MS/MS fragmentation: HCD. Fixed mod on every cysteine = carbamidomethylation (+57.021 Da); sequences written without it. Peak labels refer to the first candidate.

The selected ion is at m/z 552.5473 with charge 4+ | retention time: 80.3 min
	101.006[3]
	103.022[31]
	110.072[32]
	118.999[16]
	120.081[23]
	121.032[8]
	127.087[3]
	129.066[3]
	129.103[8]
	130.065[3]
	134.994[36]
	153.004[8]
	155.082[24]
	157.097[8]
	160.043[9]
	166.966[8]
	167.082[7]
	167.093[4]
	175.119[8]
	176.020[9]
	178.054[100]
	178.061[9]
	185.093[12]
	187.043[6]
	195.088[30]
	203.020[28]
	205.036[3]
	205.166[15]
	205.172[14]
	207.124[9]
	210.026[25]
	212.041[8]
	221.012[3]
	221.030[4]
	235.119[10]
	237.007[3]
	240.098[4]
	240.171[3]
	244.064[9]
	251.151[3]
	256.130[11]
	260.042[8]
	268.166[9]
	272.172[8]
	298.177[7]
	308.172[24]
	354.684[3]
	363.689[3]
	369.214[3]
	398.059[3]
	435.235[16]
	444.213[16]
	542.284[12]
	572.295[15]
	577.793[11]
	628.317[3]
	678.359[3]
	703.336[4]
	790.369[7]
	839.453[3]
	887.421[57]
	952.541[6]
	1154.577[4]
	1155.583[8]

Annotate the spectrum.
110.072 imm. H, 167.093 a2, 175.119 y1, 195.088 b2, 235.119 y5(3+), 256.130 int TPG, 268.166 int PGL, 272.172 y2, 298.177 int PSL, 308.172 b3, 354.684 b7-18(2+), 363.689 b7(2+), 369.214 int ITPG, 435.235 y3, 444.213 y7(2+), 542.284 b5, 572.295 y4, 577.793 y10(2+), 628.317 y11(2+), 678.359 b19(3+), 703.336 y5, 790.369 y6, 839.453 b8, 887.421 y7, 952.541 b9, 1154.577 y10

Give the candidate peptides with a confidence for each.
GHLPHPSLITPGLPSMHYPR - 0.99

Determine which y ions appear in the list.
y1, y2, y3, y4, y5, y6, y7, y10 and y11.

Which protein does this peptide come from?
Autism susceptibility gene 2 protein (AUTS2, Q8WXX7), residues 1177 to 1196.